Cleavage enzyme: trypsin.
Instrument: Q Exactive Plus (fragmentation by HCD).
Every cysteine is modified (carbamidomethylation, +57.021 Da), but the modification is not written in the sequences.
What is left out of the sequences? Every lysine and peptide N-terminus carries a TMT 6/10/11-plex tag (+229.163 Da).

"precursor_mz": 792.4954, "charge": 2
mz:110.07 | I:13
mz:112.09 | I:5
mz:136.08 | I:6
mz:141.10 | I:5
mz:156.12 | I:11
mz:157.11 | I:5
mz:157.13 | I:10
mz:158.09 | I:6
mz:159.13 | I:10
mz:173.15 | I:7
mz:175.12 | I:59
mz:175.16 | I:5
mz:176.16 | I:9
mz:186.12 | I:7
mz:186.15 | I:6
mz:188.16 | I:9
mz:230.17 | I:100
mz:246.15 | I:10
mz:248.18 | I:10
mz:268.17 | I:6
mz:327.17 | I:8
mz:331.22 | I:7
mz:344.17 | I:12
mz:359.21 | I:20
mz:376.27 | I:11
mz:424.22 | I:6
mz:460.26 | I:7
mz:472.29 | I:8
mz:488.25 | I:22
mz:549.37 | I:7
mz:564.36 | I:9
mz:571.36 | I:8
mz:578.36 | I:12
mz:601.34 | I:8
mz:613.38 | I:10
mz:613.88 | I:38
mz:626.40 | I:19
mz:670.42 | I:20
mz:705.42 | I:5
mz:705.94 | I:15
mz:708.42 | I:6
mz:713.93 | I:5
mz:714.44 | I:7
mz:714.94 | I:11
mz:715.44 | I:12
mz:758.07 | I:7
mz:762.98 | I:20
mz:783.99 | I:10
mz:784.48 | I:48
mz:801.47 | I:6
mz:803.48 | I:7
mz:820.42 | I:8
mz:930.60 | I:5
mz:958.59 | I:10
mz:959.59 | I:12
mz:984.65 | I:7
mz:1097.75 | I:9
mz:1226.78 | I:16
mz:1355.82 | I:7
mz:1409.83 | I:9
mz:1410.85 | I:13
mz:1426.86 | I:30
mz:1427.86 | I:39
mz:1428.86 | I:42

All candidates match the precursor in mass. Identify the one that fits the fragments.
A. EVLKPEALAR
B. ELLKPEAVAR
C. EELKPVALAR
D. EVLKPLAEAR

Choose C, EELKPVALAR.

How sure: 0.99
Marked peaks:
- 230.17: intact tag
- 175.12: y1
- 488.25: b2
- 359.21: b1
- 626.40: y6
- 959.59: b4 13C
- 613.38: b7++
- 246.15: y2
- 958.59: b4
- 601.34: b3
- 331.22: a1
- 460.26: a2
- 268.17: PVA internal
- 158.09: y1-NH3
- 930.60: a4
- 112.09: immonium R-NH3
- 157.11: y1-H2O